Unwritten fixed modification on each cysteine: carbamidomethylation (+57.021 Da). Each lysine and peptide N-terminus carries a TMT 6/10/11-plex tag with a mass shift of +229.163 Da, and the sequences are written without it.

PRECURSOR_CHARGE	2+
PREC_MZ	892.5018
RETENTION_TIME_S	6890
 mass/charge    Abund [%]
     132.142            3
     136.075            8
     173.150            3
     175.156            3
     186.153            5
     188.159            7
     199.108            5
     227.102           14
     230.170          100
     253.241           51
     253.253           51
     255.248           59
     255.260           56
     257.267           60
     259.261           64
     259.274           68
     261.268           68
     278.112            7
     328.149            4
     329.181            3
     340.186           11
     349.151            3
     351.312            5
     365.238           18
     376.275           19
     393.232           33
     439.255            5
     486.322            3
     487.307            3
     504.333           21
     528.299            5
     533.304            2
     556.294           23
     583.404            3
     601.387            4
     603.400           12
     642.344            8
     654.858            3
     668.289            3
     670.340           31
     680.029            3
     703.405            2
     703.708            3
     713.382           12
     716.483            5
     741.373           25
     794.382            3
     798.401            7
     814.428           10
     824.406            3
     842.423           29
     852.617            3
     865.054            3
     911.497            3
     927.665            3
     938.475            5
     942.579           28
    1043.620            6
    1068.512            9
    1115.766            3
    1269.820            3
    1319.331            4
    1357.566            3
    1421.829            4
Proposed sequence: YYNATPELVQK - 99%
Modified residues: only the fixed ones; Calculated monoisotopic mass: 1782.9922 Da; Share of listed intensity explained: 42%; Source protein: Multifunctional fusion protein (MGAL_10B087432, A0A8B6HF71); Neutral mass: 1782.989 Da; Order taken from the database: P6-E7
Fragment matches:
376.275 → y1
504.333 → y2
603.400 → y3
716.483 → y4
942.579 → y6
1043.620 → y7
393.232 → b1
556.294 → b2
670.340 → b3
741.373 → b4
842.423 → b5
1068.512 → b7
486.322 → y2-H2O
487.307 → y2-NH3
824.406 → b5-H2O
365.238 → a1
528.299 → a2
642.344 → a3
713.382 → a4
814.428 → a5
328.149 → int TPE
340.186 → int PEL
349.151 → int YNA
439.255 → int PELV
136.075 → imm(Y)
230.170 → tag ion

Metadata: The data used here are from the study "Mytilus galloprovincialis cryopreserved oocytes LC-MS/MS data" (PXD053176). The origin of the sample is Mytilus galloprovincialis. Sample details: material: oocytes; multiplexed conditions: seawater control, DMSO 1.5 M, ethylene glycol 1.5 M, each cryoprotectant with flash freezing or monitored slow freezing; fraction: 5. enzyme=trypsin. Spectra from LTQ Orbitrap Elite.